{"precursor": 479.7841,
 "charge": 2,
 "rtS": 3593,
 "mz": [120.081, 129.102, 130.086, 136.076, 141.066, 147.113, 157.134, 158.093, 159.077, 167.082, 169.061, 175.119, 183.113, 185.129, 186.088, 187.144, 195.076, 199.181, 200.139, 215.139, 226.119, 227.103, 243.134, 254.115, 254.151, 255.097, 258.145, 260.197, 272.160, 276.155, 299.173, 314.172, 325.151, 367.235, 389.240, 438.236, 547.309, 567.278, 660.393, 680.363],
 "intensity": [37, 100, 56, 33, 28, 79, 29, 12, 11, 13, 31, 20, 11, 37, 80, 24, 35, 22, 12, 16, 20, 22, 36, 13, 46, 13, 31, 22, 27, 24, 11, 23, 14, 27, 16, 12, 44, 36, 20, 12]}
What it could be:
1) ANLISALEK	0.99
Modified residues: none
Monoisotopic mass: 957.5495 Da
Precursor error: +4.3 ppm
Explained intensity: 52%
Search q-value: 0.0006
Source protein: Uncharacterized protein (TDE_0994, Q73P06)
Protein positions: 297-305
Precursor neutral mass: 957.554 Da
Identified fragments: 147.113 [y(1)+ +K], 276.155 [y(2)+ +E], 389.240 [y(3)+ +L], 547.309 [y(5)+ +SA], 660.393 [y(6)+ +I], 186.088 [b(2)+ +AN], 299.173 [b(3)+ +L], 129.102 [y(1)-H2O+], 130.086 [y(1)-NH3+], 258.145 [y(2)-H2O+], 169.061 [b(2)-NH3+], 158.093 [a(2)+], 254.151 [internal-ISA-H2O], 272.160 [internal-ISA], 314.172 [internal-ALE]

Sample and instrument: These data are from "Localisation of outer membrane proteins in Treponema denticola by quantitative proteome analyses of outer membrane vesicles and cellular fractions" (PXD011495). The sample derives from Treponema denticola ATCC 35405. Recorded for this sample: strain: ATCC 35405. Protein cleavage by trypsin. Instrument: Q Exactive, HCD.